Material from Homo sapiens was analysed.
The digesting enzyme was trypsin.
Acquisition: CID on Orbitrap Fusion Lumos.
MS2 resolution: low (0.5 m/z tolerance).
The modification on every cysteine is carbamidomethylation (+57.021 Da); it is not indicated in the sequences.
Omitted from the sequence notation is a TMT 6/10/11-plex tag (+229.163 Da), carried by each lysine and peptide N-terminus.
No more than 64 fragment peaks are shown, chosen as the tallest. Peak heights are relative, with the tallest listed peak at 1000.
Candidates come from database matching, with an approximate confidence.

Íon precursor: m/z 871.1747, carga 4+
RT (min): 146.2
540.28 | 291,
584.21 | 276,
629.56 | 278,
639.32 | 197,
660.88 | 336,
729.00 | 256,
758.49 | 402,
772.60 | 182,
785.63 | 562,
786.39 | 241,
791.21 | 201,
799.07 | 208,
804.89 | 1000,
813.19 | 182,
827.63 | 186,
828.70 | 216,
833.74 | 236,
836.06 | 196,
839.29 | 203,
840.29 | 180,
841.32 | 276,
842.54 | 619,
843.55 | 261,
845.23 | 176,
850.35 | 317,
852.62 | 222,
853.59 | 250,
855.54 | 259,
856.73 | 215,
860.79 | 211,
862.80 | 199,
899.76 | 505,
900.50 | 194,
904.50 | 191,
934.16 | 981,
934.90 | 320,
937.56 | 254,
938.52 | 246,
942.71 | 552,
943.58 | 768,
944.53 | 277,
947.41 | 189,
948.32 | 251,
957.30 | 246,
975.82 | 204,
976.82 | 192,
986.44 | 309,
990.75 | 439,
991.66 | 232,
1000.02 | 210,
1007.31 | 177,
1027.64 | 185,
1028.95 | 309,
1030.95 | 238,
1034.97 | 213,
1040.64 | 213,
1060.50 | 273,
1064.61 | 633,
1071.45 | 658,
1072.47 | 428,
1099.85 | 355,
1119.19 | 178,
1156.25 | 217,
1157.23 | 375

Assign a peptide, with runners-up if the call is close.
DLAMMIHDQGDLIDSIEANVESSEVHVER [0.99]

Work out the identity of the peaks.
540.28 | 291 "y4",
584.21 | 276 "none",
629.56 | 278 "none",
639.32 | 197 "y5",
660.88 | 336 "none",
729.00 | 256 "b11++",
758.49 | 402 "none",
772.60 | 182 "none",
785.63 | 562 "b12++",
786.39 | 241 "none",
791.21 | 201 "none",
799.07 | 208 "none",
804.89 | 1000 "none",
813.19 | 182 "none",
827.63 | 186 "none",
828.70 | 216 "none",
833.74 | 236 "none",
836.06 | 196 "none",
839.29 | 203 "none",
840.29 | 180 "none",
841.32 | 276 "none",
842.54 | 619 "none",
843.55 | 261 "none",
845.23 | 176 "none",
850.35 | 317 "none",
852.62 | 222 "none",
853.59 | 250 "none",
855.54 | 259 "y7",
856.73 | 215 "none",
860.79 | 211 "none",
862.80 | 199 "none",
899.76 | 505 "b14++",
900.50 | 194 "y16++",
904.50 | 191 "b6",
934.16 | 981 "none",
934.90 | 320 "none",
937.56 | 254 "none",
938.52 | 246 "none",
942.71 | 552 "y8 or b15++",
943.58 | 768 "none",
944.53 | 277 "none",
947.41 | 189 "none",
948.32 | 251 "none",
957.30 | 246 "y17++",
975.82 | 204 "none",
976.82 | 192 "none",
986.44 | 309 "none",
990.75 | 439 "none",
991.66 | 232 "none",
1000.02 | 210 "none",
1007.31 | 177 "none",
1027.64 | 185 "none",
1028.95 | 309 "none",
1030.95 | 238 "none",
1034.97 | 213 "none",
1040.64 | 213 "none",
1060.50 | 273 "none",
1064.61 | 633 "none",
1071.45 | 658 "y9",
1072.47 | 428 "y9 M+1",
1099.85 | 355 "y20++ or b18++",
1119.19 | 178 "none",
1156.25 | 217 "none",
1157.23 | 375 "none"

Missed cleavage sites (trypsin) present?
The peptide contains none.

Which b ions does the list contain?
b6, b11, b12 and b14.

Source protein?
Syntaxin-12 (STX12, Q86Y82), residues 204 to 232.

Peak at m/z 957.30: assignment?
That's y17++ at m/z 957.30, in other words the last 17 residues (IDSIEANVESSEVHVER), charge 2+.